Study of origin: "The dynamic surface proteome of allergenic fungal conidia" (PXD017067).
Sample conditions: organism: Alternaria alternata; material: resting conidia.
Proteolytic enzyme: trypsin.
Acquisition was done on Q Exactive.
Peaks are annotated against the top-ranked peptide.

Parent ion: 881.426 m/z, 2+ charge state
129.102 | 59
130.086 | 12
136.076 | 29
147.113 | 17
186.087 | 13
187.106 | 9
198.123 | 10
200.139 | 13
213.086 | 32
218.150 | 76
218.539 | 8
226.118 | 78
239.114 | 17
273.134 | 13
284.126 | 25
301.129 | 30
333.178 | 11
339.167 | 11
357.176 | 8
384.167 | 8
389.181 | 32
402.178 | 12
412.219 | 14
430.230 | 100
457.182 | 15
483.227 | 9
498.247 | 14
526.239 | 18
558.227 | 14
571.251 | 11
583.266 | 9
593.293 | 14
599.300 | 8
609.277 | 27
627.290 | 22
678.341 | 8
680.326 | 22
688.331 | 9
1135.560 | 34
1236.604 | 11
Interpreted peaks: 147.113 y1; 218.150 y2; 333.178 y3; 430.230 y4; 593.293 y5; 680.326 y6; 1135.560 y11; 1236.604 y12; 226.118 b2; 389.181 b3; 526.239 b4; 627.290 b5; 129.102 y1-H2O; 130.086 y1-NH3; 200.139 y2-H2O; 412.219 y4-H2O; 678.341 y13-H2O²⁺; 609.277 b5-H2O; 483.227 b9-H2O²⁺; 198.123 a2; 498.247 a4; 187.106 int VS; 213.086 int PD; 239.114 int HT; 273.134 int YH-CO; 284.126 int PDA; 301.129 int YH; 357.176 int TPTG; 384.167 int YHT-H2O; 402.178 int YHT; 136.076 imm Y
Matches:
1. PQYHTPTGTVSYPDAK	99%
Mods: none
Chemical formula: C79H116N20O26
Monoisotopic mass: 1760.8370 Da
Matched intensity: 89%
Bond coverage: 10 of 15
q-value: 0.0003
Protein: DUF1440 domain-containing protein (AA0117_g2548, A0A177DRK2)
Location: 2-17
Observed mass: 1760.837 Da